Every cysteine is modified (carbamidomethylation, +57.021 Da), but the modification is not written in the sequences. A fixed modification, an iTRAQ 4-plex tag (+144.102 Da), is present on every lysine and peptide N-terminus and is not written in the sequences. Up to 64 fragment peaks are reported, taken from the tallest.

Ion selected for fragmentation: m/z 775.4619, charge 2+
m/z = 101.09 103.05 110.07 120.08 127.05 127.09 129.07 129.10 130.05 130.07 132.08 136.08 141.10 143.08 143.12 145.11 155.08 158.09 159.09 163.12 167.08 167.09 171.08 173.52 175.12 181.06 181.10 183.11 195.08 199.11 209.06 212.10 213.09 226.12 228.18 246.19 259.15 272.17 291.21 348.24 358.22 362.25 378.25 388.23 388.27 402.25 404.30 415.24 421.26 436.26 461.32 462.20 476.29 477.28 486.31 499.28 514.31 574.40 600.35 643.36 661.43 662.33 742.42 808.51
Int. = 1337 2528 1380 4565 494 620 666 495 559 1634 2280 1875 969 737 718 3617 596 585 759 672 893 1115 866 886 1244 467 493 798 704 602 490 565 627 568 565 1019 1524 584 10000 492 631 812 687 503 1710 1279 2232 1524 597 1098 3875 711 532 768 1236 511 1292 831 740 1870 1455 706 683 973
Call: NVGVEVFSLGIK (prob. 99%)
Modified residues: only the fixed ones
Elemental formula: C66[13C]6H120N16[15N]2O19
Calculated mass: 1548.9119 Da
Share of listed intensity explained: 46%
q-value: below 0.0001
Species: Homo sapiens
Interpreted peaks:
- imm F, 120.08
- intact tag, 145.11
- b1, 259.15
- y1, 291.21
- b2, 358.22
- y2, 404.30
- b3, 415.24
- y3, 461.32
- a4, 486.31
- b4, 514.31
- y4, 574.40
- b5, 643.36
- y5, 661.43
- b6, 742.42
- y6, 808.51

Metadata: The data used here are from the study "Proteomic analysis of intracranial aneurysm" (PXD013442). Sample: Homo sapiens. The study examines the proteomic basis of intracranial aneurysm formation, rupture and subsequent cerebral vasospasm. Pooled brain vessel tissue and serum from three patient subgroups with intracranial aneurysm and a control group without cerebrovascular disorder were compared by iTRAQ labelling, with each run holding all four groups. The sample: material: brain vessel tissue; groups in itraq mix: control and three intracranial aneurysm subgroups (pooled). The protease used was trypsin. For these measurements the instrument was LTQ Orbitrap and fragmentation was done by HCD.